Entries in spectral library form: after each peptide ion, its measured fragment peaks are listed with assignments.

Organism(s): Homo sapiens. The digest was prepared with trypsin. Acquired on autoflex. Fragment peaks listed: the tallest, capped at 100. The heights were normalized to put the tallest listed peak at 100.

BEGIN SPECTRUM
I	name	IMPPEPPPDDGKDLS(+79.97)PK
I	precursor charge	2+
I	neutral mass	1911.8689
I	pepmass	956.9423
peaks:
226.153[2] y2-18; 245.129[5] b2; 296.160[5]; 313.182[2] y3-98; 324.152[27] int. PPE; 335.170[2];
411.161[3] y3; 421.209[2] int. PPEP; 425.168[2] int. PPDD; 428.271[2]; 456.246[3]; 501.268[3];
524.248[3] y4; 539.276[2]; 541.294[3] y5-98; 575.789[4] y11-98(2+); 576.290[5] y11-98(2+)+i; 576.751[2];
610.294[2]; 621.310[2]; 624.314[10] y12-98(2+); 624.825[6]; 625.308[3]; 625.778[2];
629.790[3]; 634.315[3]; 635.110[2]; 664.250[2]; 665.328[3] b6; 667.266[2];
673.299[22] y12(2+); 673.792[10]; 673.815[3]; 676.357[2]; 688.841[3] y13-98(2+); 690.337[3];
699.395[3]; 702.824[3]; 708.339[2]; 721.835[2]; 721.848[3]; 726.413[4] y7-98;
729.851[2]; 730.337[7]; 731.350[3]; 737.857[5]; 738.422[2]; 745.323[3];
762.886[2]; 763.278[2]; 763.880[2]; 765.345[2]; 767.367[4] y6; 767.857[2];
771.332[4]; 776.867[3]; 776.885[9]; 777.404[3]; 785.753[2]; 785.888[67] y15-98(2+);
786.352[4] y14(2+); 786.389[100] b15-98(2+); 794.894[2]; 822.344[3]; 824.381[2]; 824.398[6] y7;
825.858[2] y15-18(2+); 826.369[10] b15-18(2+); 832.504[2]; 834.875[91] y15(2+); 835.945[2]; 836.583[3];
841.409[2]; 845.356[3]; 846.382[2]; 900.905[2]; 909.458[3]; 939.420[9] y8;
958.952[2]; 1005.466[7]; 1032.245[2]; 1053.531[3] y10-98; 1132.559[2]; 1145.513[2];
1150.567[4] y11-98; 1153.489[2]; 1169.867[2]; 1229.612[2]; 1247.618[4] y12-98; 1248.521[2];
1248.626[5] y12-98+i; 1258.575[3]; 1327.597[2] y12-18; 1345.577[3]; 1345.600[7] y12; 1346.623[5];
1347.598[3]; 1457.640[2] y13-17; 1572.729[3]; 1601.720[2]
END SPECTRUM
Probability: 99%

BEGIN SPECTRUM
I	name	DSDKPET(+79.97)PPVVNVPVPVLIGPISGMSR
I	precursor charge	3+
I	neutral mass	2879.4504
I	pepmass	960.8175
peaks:
348.161[4]; 393.246[4] int. PPVV; 446.184[9] b4; 450.209[8] y4; 459.240[3] y9(2+); 480.316[5] int. PVLIG;
507.288[4] int. PPVVN; 524.660[4]; 537.239[7] y5; 560.283[3]; 574.238[4]; 596.386[3];
606.361[8] int. PPVVNV; 609.059[3]; 609.767[4]; 613.847[100] y12(2+); 613.868[5]; 619.417[6] int. PVPVLI;
623.270[4] b11(2+); 642.301[4]; 650.308[3]; 666.289[4]; 672.272[3]; 672.294[5];
680.297[42] b12(2+); 680.835[9] b13-98(2+); 680.857[3]; 688.296[4]; 708.316[5]; 711.907[90] y14(2+);
714.424[4]; 715.830[8]; 716.328[11]; 717.835[3]; 721.818[5]; 728.820[3];
729.827[88] b13(2+); 747.378[39] y7; 749.372[4]; 755.313[19] b7-98; 757.347[6]; 761.438[9] y15(2+);
769.824[4]; 770.403[4]; 774.345[4]; 778.353[19] b14(2+); 778.893[6] b15-98(2+); 779.849[4];
800.358[7]; 802.348[3]; 802.477[5]; 804.400[71] y8; 813.881[3]; 818.900[3];
819.460[3]; 827.887[36] b15(2+); 835.279[3] b7-18; 837.884[3]; 852.368[3] b8-98; 853.295[8] b7;
868.497[4]; 870.435[3]; 877.450[3]; 884.338[4]; 894.137[5]; 903.981[3];
917.485[25] y9; 925.948[9] b17(2+); 926.953[10]; 933.502[6] b18-98(2+); 954.824[3] precursor-18(3+); 965.069[3];
967.060[3]; 968.488[10]; 969.151[4]; 982.488[18] b18(2+); 983.464[4]; 988.360[3];
991.052[4]; 1013.468[10]; 1030.563[25] y10; 1031.022[4]; 1039.028[29] b19(2+); 1067.547[17] b20(2+);
1068.072[4]; 1146.467[14] b10; 1219.633[3]; 1226.693[42] y12; 1229.712[6]; 1245.543[8] b11;
1333.072[4]; 1359.595[3]; 1422.820[15] y14; 1425.844[4]; 1426.830[4]; 1458.644[13] b13;
1459.650[18] b13+i; 1512.604[3]; 1654.765[9] b15; 1656.776[3]
END SPECTRUM
Probability: 98%

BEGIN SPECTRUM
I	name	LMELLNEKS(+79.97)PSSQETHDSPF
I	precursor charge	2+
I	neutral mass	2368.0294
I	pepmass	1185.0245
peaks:
199.071[13]; 215.142[13]; 220.135[18]; 251.070[14]; 358.215[14]; 374.174[53] b3;
400.183[12] int. PSSQ; 413.218[18]; 451.209[12]; 463.275[11]; 469.299[24]; 483.184[18] int. ETHD;
485.260[14]; 485.280[12]; 487.257[65] b4; 489.226[11]; 537.256[11]; 557.281[13];
559.223[12] y10-17(2+); 572.346[29] a5; 575.217[12]; 581.292[12]; 584.241[15] y5-18; 594.184[11];
598.287[12]; 600.334[13] b5; 602.253[62] y5; 602.306[15]; 604.293[20]; 607.191[11];
609.207[11]; 615.289[15]; 644.268[13]; 651.766[13]; 690.263[12]; 694.231[15];
703.299[55] y6; 714.377[15] b6; 765.310[11]; 768.797[11]; 774.399[22]; 785.302[15];
793.324[14]; 802.290[14]; 804.378[11]; 827.389[17]; 827.423[11]; 832.342[34] y7;
843.425[42] b7; 868.361[11]; 870.406[62]; 882.361[24]; 886.436[12]; 889.431[12];
893.326[15]; 895.293[13]; 912.377[12]; 913.407[12]; 931.899[12]; 932.424[14];
944.384[17]; 949.459[15] y17-98(2+); 952.451[13]; 952.904[13]; 952.921[19] b16(2+); 960.858[12];
961.433[23] b17-98(2+); 971.530[13] b8; 985.465[11]; 1002.851[13]; 1004.970[13] b18-98(2+); 1010.444[31] b17(2+);
1038.413[11]; 1040.538[65] b9-98; 1042.556[25]; 1045.446[13] b18-17(2+); 1045.932[18]; 1053.944[37] b18(2+);
1054.460[22] y18-17(2+); 1054.489[11]; 1055.441[23]; 1084.968[15]; 1088.926[11]; 1089.545[18];
1119.494[11] y19-18(2+); 1127.525[29]; 1136.019[100] precursor-98(2+); 1136.537[16]; 1138.529[19] b9; 1146.028[24];
1146.063[29]; 1147.581[11]; 1167.016[25]; 1168.519[17]; 1176.502[32] precursor-17(2+); 1176.530[17];
1176.974[13]; 1231.527[26] y11; 1232.509[18]; 1300.535[13] y12-98
END SPECTRUM
Probability: 98%

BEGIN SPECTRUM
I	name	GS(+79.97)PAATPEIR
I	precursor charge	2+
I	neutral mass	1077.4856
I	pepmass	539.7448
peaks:
196.104[2]; 196.113[2]; 197.110[1]; 224.101[4] b3-98; 232.107[1]; 234.082[1];
267.146[2]; 272.177[2]; 281.162[1]; 288.199[5] y2; 288.208[2]; 312.189[2];
322.152[1]; 323.169[2]; 334.685[1] y6-18(2+); 338.184[2]; 365.122[1]; 366.177[13] b5-98;
367.171[2]; 382.143[2]; 395.193[2]; 398.191[1]; 399.180[2]; 405.178[1];
406.879[3]; 427.738[11] y8(2+); 439.228[2]; 446.743[2]; 449.222[4]; 467.224[8] b6-98;
476.763[4]; 478.271[2]; 481.753[11]; 482.899[2]; 483.246[2]; 483.256[1];
483.922[1]; 484.196[2]; 490.228[2]; 490.640[2]; 490.761[100] precursor-98(2+); 490.860[1];
491.776[1]; 497.710[2]; 504.750[1]; 509.208[1]; 511.240[2] y9(2+); 513.256[2];
514.111[1]; 514.298[20] y4; 523.269[1]; 530.247[1]; 532.232[1]; 533.230[2];
567.276[1] int. PAATPE; 568.333[2]; 571.315[1]; 571.327[1]; 585.330[2]; 593.231[1];
600.328[2]; 613.654[2]; 615.345[30] y5; 622.368[1]; 623.361[1]; 639.317[2];
643.351[1]; 648.322[2]; 663.185[3]; 665.312[1]; 667.318[3]; 668.310[2];
668.323[5]; 668.375[2] y6-18; 673.340[1]; 675.298[1]; 685.353[2]; 686.381[47] y6;
693.319[2] b8-98; 714.335[1]; 724.423[1]; 731.348[1]; 740.393[1] y7-17; 752.368[1];
757.417[48] y7; 759.433[4]; 765.402[1]; 779.349[1]; 779.411[1]; 788.400[2];
796.398[2]; 797.355[2]; 822.382[3]; 854.470[5] y8; 854.496[2]; 864.372[1];
865.365[1]; 865.471[1]; 883.442[1]; 894.354[1]
END SPECTRUM
Probability: 99%